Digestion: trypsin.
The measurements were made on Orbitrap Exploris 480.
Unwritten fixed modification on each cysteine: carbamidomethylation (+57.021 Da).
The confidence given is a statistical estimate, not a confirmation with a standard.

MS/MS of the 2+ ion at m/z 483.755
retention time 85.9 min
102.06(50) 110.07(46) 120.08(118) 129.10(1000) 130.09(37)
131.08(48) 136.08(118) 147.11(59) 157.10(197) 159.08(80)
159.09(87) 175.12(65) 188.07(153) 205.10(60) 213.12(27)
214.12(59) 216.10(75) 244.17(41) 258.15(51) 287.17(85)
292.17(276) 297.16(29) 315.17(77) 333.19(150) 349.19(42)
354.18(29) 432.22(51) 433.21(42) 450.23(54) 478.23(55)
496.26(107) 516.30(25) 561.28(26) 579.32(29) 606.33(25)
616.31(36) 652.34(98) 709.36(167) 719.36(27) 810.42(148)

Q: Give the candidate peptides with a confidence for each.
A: {"GVTGGVYKW": "99%"}

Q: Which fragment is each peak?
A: 205.10 y1, 333.19 y2, 496.26 y3, 652.34 y5, 709.36 y6, 810.42 y7, 157.10 b2, 258.15 b3, 315.17 b4, 297.16 b4-H2O, 354.18 b5-H2O, 616.31 b7-H2O, 129.10 a2, 287.17 a4, 131.08 internal TG-CO, 159.08 internal TG, 214.12 internal GGV, 216.10 internal TGG, 292.17 internal YK, 136.08 immonium Y, 159.09 immonium W

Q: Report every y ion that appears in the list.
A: y1, y2, y3, y5, y6 and y7.